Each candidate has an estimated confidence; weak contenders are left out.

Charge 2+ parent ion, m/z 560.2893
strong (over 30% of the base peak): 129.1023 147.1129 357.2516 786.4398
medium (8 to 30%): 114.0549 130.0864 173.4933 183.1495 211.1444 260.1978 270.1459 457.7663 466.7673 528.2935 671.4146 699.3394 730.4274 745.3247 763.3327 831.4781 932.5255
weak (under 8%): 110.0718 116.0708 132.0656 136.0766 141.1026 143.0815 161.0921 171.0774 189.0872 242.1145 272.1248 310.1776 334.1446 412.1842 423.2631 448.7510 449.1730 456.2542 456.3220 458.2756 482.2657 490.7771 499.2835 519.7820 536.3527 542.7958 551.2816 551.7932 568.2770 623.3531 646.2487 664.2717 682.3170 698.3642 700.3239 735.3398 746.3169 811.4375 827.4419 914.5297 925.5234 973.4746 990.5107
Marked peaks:
y1 +K: 147.1129
y2 +L: 260.1978
y3 +P: 357.2516
y4 +V: 456.3220
y6 +NT: 671.4146
y7 +D: 786.4398
b2 +M[Oxidation]K[Carboxymethyl]: 334.1446
b3 +D: 449.1730
b5 +NT: 664.2717
b6 +V: 763.3327
b8 +PL: 973.4746
y1-H2O: 129.1023
y1-NH3: 130.0864
b2-CH4SO: 270.1459
b5-H2O: 646.2487
b6-CH4SO: 699.3394
b6-H2O: 745.3247
a6: 735.3398
p-CH4SO++: 528.2935
p-H2O++: 551.2816
int PL-CO: 183.1495
int PL: 211.1444
Candidate: M[Oxidation]K[Carboxymethyl]DNTVPLK
Match confidence: fair, 75%
Competing matches: something else - speculative, 25%

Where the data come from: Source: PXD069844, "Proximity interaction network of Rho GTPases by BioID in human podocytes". This one is from Homo sapiens. Protease used: trypsin. Instrument = Orbitrap Fusion.